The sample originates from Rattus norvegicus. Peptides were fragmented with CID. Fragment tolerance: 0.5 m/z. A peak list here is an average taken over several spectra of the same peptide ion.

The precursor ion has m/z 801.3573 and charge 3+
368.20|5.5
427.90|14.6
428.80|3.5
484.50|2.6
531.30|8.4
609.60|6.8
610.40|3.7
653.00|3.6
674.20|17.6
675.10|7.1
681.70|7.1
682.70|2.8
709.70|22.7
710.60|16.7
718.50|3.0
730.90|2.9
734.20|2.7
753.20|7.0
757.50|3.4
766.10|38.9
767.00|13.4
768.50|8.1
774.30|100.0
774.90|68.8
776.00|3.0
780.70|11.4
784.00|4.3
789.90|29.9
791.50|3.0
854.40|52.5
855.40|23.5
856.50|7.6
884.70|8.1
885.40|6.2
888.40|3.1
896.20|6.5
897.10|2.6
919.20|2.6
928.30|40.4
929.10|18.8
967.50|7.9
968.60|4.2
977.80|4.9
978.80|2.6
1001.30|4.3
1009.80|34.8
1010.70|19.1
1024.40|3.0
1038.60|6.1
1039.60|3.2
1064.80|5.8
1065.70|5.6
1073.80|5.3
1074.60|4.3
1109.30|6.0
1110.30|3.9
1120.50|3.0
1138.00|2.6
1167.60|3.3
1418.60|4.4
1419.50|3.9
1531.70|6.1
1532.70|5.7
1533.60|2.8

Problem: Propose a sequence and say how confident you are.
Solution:
1. QGAQYSC[Carbamidomethyl]M[Oxidation]VGHEALPM[Oxidation]SFTQK (99%)

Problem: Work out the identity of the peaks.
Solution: b14^2 (774.90) | y7 (854.40) | y16^2 (928.30) | b14-H2O^2 (766.10) | y17^2 (1009.80) | y7 isotope (855.40) | b13-H2O^2 or b13-NH3^2 (709.70) | b12-H2O^2 or b12-NH3^2 (674.20) | y7^2 (427.90) | b5-NH3 (531.30) | y15^2 (884.70) | y8 (967.50) | y9 (1038.60) | b4-NH3 (368.20) | y8 isotope (968.60) | y11^2 (653.00) | y6 (757.50) | y10 (1167.60) | y9 isotope (1039.60) | b13^2 (718.50) | b9-NH3 (1024.40) | y13^2 (730.90)

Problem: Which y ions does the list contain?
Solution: y6, y7, y8, y9, y10, y11, y13, y15, y16 and y17.

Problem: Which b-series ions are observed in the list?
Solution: b13 and b14.

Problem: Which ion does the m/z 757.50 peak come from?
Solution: Peak at m/z 757.50, assigned y6: the last 6 residues (MSFTQK), charge 1+.